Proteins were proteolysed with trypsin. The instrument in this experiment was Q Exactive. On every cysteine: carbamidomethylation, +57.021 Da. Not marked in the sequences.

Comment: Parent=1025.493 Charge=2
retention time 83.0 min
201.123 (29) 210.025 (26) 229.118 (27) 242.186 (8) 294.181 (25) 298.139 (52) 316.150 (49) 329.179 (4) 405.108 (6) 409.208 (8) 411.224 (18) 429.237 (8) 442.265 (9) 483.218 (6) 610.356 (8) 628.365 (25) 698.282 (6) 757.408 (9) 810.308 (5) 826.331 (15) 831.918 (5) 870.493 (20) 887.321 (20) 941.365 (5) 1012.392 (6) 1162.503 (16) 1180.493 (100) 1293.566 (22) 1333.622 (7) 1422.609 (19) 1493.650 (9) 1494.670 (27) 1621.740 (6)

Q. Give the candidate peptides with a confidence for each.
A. DLSLKAELPAADQCEDFK
Confidence: 99%

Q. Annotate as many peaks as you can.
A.
a(2)+: 201.123
b(2)+: 229.118
internal LK: 242.186
y(2)+: 294.181
b(3)-H2O+: 298.139
b(3)+: 316.150
internal KAE: 329.179
internal CED: 405.108
y(3)+: 409.208
b(4)-H2O+: 411.224
b(4)+: 429.237
internal LKAE: 442.265
internal PAADQ: 483.218
b(6)-H2O+: 610.356
b(6)+: 628.365
y(5)+: 698.282
b(7)+: 757.408
y(6)+: 826.331
b(8)+: 870.493
y(7)+: 941.365
y(8)+: 1012.392
y(10)+: 1180.493
y(11)+: 1293.566
y(12)+: 1422.609
y(13)+: 1493.650
y(14)+: 1621.740

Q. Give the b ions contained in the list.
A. b2, b3, b4, b6, b7 and b8.

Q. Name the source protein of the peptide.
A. Albumin 1 (alb1, P21848), residues 129 to 146 (shared; other genes: 1).

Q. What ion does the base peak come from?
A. At m/z 1180.493 the ion is y(10)+, which denotes the last 10 residues (PAADQCEDFK), charge 1+.